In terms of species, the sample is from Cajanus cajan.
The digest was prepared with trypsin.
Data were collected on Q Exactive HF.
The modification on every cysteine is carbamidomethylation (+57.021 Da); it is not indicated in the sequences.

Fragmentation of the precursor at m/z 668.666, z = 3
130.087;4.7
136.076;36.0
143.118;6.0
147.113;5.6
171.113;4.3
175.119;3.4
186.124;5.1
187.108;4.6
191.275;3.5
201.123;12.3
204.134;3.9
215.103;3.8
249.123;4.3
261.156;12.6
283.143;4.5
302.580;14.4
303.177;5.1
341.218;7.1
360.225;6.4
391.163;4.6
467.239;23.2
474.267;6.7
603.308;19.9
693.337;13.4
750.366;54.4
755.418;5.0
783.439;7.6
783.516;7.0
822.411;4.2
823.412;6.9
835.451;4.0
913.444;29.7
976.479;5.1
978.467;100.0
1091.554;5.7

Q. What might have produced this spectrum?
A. RYFPEGIDIYFENVGGK (99%)

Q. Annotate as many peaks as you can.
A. 130.087 [y1-NH3]; 136.076 [imm. Y]; 143.118 [int GI-CO]; 147.113 [y1]; 171.113 [int GI]; 186.124 [y2-H2O]; 187.108 [y2-NH3]; 204.134 [y2]; 261.156 [y3]; 360.225 [y4]; 391.163 [int FEN]; 467.239 [b3]; 474.267 [y5]; 603.308 [y6]; 693.337 [b5]; 913.444 [y8]; 978.467 [b8]; 1091.554 [b9]